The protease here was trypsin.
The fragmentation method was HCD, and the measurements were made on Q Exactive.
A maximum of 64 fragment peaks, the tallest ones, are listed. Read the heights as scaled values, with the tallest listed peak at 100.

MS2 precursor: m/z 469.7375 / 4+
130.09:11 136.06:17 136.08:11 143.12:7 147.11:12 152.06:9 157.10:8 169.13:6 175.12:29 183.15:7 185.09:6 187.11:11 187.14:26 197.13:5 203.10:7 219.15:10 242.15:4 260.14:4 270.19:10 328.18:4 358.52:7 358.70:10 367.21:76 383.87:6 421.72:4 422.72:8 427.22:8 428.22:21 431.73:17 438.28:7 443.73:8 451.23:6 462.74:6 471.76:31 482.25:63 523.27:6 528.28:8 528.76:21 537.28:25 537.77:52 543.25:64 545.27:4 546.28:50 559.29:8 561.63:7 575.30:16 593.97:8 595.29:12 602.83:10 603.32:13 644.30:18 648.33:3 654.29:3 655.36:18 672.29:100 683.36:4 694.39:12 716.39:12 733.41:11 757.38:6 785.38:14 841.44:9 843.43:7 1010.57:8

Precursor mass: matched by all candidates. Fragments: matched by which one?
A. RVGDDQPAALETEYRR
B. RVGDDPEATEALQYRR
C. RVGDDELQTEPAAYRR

Answer: C (RVGDDELQTEPAAYRR). Count the b and y ions that match: 4 for A, 3 for B and 11 for C.

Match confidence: confident
What each peak is: 136.08 Imm-Y, 157.10 internal-VG, 175.12 y1, 242.15 internal-LQ, 358.70 y6-NH3^2, 367.21 y6^2, 422.72 y7-H2O^2, 428.22 b4, 431.73 y7^2, 482.25 y8^2, 537.28 y9-H2O^2, 537.77 y9-NH3^2, 543.25 b5, 546.28 y9^2, 602.83 y10^2, 644.30 a6, 654.29 b6-H2O, 672.29 b6, 716.39 y6-NH3, 733.41 y6, 757.38 a7, 785.38 b7